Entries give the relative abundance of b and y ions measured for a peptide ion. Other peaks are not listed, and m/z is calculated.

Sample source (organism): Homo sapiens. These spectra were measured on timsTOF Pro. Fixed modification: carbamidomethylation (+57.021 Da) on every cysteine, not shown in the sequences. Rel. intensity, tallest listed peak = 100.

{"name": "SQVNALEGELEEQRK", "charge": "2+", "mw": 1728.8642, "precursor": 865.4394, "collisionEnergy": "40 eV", "mz_array": [216.098, 315.166, 431.272, 500.246, 689.358, 742.373, 802.442, 988.506, 1117.548, 1301.670], "intensity_array": [97, 55, 49, 57, 100, 57, 35, 35, 48, 41], "annotation": ["b2", "b3", "y3", "b5", "y5", "b7", "y6", "y8", "y9", "y11"]}

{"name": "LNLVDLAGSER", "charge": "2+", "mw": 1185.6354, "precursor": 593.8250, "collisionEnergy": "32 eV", "mz_array": [341.218, 391.194, 440.287, 448.215, 519.252, 632.336, 747.363, 846.432, 959.516, 1073.559], "intensity_array": [39, 28, 51, 66, 51, 70, 100, 88, 42, 49], "annotation": ["b3", "y3", "b4", "y4", "y5", "y6", "y7", "y8", "y9", "y10"]}

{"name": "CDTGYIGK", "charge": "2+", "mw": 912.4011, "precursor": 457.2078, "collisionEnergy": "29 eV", "mz_array": [204.134, 276.065, 317.218, 480.282, 537.303, 638.351, 753.378], "intensity_array": [84, 85, 100, 87, 60, 84, 48], "annotation": ["y2", "b2", "y3", "y4", "y5", "y6", "y7"]}

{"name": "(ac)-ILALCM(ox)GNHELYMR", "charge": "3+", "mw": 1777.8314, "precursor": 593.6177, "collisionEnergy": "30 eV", "mz_array": [306.159, 424.708, 469.223, 582.307, 711.349, 848.408, 1197.539], "intensity_array": [86, 86, 100, 85, 85, 18, 44], "annotation": ["y2", "y6++", "y3", "y4", "y5", "y6", "b10"]}

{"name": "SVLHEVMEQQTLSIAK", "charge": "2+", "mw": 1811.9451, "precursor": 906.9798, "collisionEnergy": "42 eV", "mz_array": [331.234, 418.266, 437.251, 566.293, 665.362, 760.456, 796.402, 925.445, 1017.557, 1148.598, 1376.709], "intensity_array": [100, 45, 34, 38, 34, 30, 38, 24, 35, 25, 19], "annotation": ["y3", "y4", "b4", "b5", "b6", "y7", "b7", "b8", "y9", "y10", "y12"]}

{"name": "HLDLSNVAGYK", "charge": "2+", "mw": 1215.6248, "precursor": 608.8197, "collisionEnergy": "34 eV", "mz_array": [251.150, 310.176, 366.177, 367.198, 438.235, 479.261, 537.303, 566.293, 651.346, 680.336, 738.378, 779.405, 850.442, 851.462, 907.463, 966.489, 1070.526, 1079.573], "intensity_array": [11, 32, 34, 49, 57, 15, 17, 10, 6, 54, 22, 38, 22, 32, 33, 100, 8, 47], "annotation": ["b2", "y2", "b3", "y3", "y4", "b4", "y5", "b5", "y6", "b6", "y7", "b7", "b8", "y8", "b9", "y9", "b10", "y10"]}

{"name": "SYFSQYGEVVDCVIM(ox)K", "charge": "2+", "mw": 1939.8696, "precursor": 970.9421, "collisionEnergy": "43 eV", "mz_array": [251.103, 294.148, 398.171, 407.232, 485.203, 506.301, 613.262, 666.331, 776.325, 781.358, 833.346, 880.427, 962.389, 979.495, 1061.457, 1108.538, 1160.526, 1165.559, 1328.622, 1543.713], "intensity_array": [98, 79, 44, 100, 64, 88, 68, 64, 54, 68, 58, 33, 63, 45, 57, 53, 7, 46, 31, 47], "annotation": ["b2", "y2", "b3", "y3", "b4", "y4", "b5", "y5", "b6", "y6", "b7", "y7", "b8", "y8", "b9", "y9", "b10", "y10", "y11", "y13"]}

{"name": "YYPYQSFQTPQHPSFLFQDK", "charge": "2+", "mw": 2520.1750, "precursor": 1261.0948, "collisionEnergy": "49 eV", "mz_array": [537.267, 650.351, 715.309, 802.341, 981.504, 1178.515, 1343.674, 1444.722], "intensity_array": [100, 100, 69, 77, 86, 42, 66, 83], "annotation": ["y4", "y5", "b5", "b6", "y8", "b9", "y11", "y12"]}

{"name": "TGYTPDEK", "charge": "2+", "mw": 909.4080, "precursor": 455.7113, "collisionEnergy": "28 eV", "mz_array": [276.155, 322.140, 488.235, 589.283, 752.346, 764.310, 809.368], "intensity_array": [64, 35, 100, 85, 49, 40, 85], "annotation": ["y2", "b3", "y4", "y5", "y6", "b7", "y7"]}

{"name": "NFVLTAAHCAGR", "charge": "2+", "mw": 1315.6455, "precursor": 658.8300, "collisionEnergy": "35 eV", "mz_array": [262.119, 361.187, 463.208, 474.271, 575.319, 600.267, 671.304, 742.341, 843.389, 956.473, 1055.542], "intensity_array": [45, 34, 42, 39, 25, 56, 30, 38, 100, 50, 30], "annotation": ["b2", "b3", "y4", "b4", "b5", "y5", "y6", "y7", "y8", "y9", "y10"]}

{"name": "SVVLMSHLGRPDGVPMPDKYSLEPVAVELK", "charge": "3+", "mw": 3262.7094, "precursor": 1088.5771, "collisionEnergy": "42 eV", "mz_array": [389.239, 399.260, 559.345, 617.333, 675.353, 688.395, 724.888, 745.909, 754.392, 755.466, 773.414, 794.435, 838.934, 884.509, 887.461, 908.482, 924.497, 944.974, 986.527, 1080.598, 1084.625, 1090.553, 1092.567, 1134.069, 1190.611, 1199.128, 1247.688, 1255.133, 1292.678, 1375.783, 1448.768, 1489.778, 1490.810, 1502.767, 1676.861], "intensity_array": [52, 30, 69, 79, 52, 63, 69, 8, 59, 65, 85, 78, 71, 79, 85, 81, 31, 64, 61, 63, 48, 19, 8, 84, 100, 42, 39, 87, 54, 53, 33, 45, 27, 62, 16], "annotation": ["y3", "b4", "y5", "b6", "b13++", "y12++", "b14++", "y13++", "b7", "y7", "b15++", "y14++", "b16++", "y8", "b17++", "y16++", "b9", "b18++", "y18++", "b10", "y10", "b20++", "y20++", "b21++", "b22++", "y22++", "y11", "b23++", "b12", "y12", "b14", "y27++", "y13", "b28++", "b16"]}

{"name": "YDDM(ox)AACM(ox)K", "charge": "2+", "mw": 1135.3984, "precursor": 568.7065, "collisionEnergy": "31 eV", "mz_array": [294.148, 394.124, 454.179, 525.216, 596.253, 683.234, 743.288, 858.315, 973.342], "intensity_array": [70, 44, 33, 100, 52, 21, 44, 32, 32], "annotation": ["y2", "b3", "y3", "y4", "y5", "b6", "y6", "y7", "y8"]}